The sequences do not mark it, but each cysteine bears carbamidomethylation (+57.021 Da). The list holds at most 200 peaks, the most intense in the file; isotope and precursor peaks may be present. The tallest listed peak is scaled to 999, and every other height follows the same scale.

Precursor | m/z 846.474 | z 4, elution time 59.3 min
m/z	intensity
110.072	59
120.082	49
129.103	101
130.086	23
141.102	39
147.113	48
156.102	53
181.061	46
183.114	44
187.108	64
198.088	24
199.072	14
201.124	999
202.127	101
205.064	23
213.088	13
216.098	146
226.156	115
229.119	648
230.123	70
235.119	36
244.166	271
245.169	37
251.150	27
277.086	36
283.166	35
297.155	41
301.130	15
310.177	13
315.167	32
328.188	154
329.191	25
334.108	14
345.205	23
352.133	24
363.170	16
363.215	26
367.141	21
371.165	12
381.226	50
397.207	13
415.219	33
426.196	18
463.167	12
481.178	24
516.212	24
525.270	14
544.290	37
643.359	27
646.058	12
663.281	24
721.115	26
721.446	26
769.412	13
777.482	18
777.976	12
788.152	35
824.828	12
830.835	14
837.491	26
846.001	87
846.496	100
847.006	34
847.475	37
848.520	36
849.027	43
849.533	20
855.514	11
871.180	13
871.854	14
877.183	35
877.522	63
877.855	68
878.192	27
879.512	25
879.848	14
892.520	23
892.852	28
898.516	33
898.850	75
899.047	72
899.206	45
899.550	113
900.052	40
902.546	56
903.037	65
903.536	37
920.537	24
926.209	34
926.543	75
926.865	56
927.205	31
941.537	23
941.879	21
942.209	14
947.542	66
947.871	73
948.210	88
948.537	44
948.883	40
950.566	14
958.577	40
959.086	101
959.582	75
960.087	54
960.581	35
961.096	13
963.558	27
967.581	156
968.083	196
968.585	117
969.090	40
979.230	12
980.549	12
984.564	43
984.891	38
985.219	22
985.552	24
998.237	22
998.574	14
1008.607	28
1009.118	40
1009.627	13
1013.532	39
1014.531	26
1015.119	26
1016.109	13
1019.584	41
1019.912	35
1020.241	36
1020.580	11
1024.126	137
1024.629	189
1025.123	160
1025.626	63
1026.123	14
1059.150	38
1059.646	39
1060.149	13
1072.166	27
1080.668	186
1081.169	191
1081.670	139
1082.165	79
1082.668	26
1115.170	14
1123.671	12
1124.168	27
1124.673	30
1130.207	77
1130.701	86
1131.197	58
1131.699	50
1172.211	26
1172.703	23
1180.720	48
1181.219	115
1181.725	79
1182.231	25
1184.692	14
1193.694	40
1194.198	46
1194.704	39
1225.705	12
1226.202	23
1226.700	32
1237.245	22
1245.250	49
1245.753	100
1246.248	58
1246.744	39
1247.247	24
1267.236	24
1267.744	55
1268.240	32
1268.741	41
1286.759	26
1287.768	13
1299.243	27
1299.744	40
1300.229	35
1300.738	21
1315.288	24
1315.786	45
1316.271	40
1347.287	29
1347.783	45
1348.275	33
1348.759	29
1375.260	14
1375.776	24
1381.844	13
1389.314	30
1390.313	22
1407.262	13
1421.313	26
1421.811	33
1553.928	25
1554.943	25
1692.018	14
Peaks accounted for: {"110.072": "Imm-H", "120.082": "Imm-F", "129.103": "y1-18", "130.086": "y1-17", "147.113": "y1", "187.108": "int VS", "198.088": "int SQ-18", "201.124": "a2", "202.127": "a2 13C", "205.064": "int GM[Oxidation]", "216.098": "int SQ", "226.156": "y2-18", "229.119": "b2", "230.123": "b2 13C", "235.119": "int HP", "244.166": "y2", "245.169": "y2 13C", "251.150": "int LH", "277.086": "int M[Oxidation]E", "297.155": "int VSQ-18", "301.130": "int YH", "310.177": "b3-18", "315.167": "int VSQ", "328.188": "b3", "329.191": "b3 13C", "334.108": "int GM[Oxidation]E", "352.133": "int FGM[Oxidation]", "363.170": "int SQF", "363.215": "y3-18", "381.226": "y3", "397.207": "b4-18", "415.219": "b4", "481.178": "int FGM[Oxidation]E", "525.270": "b5-18", "544.290": "y4", "643.359": "y5", "855.514": "y7", "879.512": "y22^3", "879.848": "y22^3 13C", "898.516": "y23^3", "898.850": "y23^3 13C", "899.047": "y15^2", "899.550": "y15^2 13C", "900.052": "y15^2 13C2", "947.542": "y24^3", "947.871": "y24^3 13C", "948.210": "y24^3 13C2", "948.537": "y24^3 13C3", "958.577": "y16-18^2", "967.581": "y16^2", "968.083": "y16^2 13C", "968.585": "y16^2 13C2", "969.090": "y16^2 13C3", "1015.119": "y17-18^2", "1024.126": "y17^2", "1024.629": "y17^2 13C", "1025.123": "y17^2 13C2", "1025.626": "y17^2 13C3", "1080.668": "y18^2", "1081.169": "y18^2 13C", "1081.670": "y18^2 13C2", "1082.165": "y18^2 13C3", "1130.207": "y19^2", "1130.701": "y19^2 13C", "1131.197": "y19^2 13C2", "1131.699": "y19^2 13C3", "1172.211": "y20-17^2", "1172.703": "y20-17^2 13C", "1180.720": "y20^2", "1181.219": "y20^2 13C", "1181.725": "y20^2 13C2", "1182.231": "y20^2 13C3", "1245.250": "y21^2", "1245.753": "y21^2 13C", "1246.248": "y21^2 13C2", "1246.744": "y21^2 13C3", "1347.287": "y23^2", "1347.783": "y23^2 13C", "1348.275": "y23^2 13C2"}
Possible identities:
1) DIVSQFGM[Oxidation]ETVILHTALMLKKRIVVYHPK - 99%
Molecular formula: C155H256N40O40S2
Intensity explained: 65%
Order not shown by the fragments: D1-I2, T15-R22, I23-V24

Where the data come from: In terms of species, the sample is from Homo sapiens. Proteins were digested with trypsin. Spectra were acquired by HCD fragmentation.